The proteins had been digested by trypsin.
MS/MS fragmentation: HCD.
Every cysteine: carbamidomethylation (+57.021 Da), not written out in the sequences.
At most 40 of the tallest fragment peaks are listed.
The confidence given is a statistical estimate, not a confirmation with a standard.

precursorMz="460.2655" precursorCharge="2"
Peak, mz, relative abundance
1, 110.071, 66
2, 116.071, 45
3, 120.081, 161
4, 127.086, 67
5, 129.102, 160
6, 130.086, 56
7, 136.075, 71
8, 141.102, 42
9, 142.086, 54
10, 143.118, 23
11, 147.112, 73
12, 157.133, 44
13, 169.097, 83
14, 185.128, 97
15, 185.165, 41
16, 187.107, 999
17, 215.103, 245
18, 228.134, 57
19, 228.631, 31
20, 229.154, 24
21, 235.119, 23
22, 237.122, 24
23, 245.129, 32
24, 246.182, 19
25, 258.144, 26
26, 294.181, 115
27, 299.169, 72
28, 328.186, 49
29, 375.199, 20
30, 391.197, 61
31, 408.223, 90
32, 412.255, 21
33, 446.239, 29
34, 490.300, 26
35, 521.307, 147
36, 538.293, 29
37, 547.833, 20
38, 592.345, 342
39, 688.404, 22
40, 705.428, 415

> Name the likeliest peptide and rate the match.
DVIALNFK [0.99]

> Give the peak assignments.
[(187.107, "a2"), (705.428, "y6"), (592.345, "y5"), (215.103, "b2"), (120.081, "immonium F"), (129.102, "y1-H2O"), (521.307, "y4"), (294.181, "y2"), (185.128, "IA internal"), (408.223, "y3"), (147.112, "y1"), (299.169, "ALN internal"), (391.197, "y3-NH3"), (228.134, "LN internal"), (130.086, "y1-NH3"), (328.186, "b3"), (157.133, "IA-CO internal"), (446.239, "ALNF internal"), (688.404, "y6-NH3"), (412.255, "IALN internal"), (375.199, "LNF internal")]

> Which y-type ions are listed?
y1, y2, y3, y4, y5 and y6.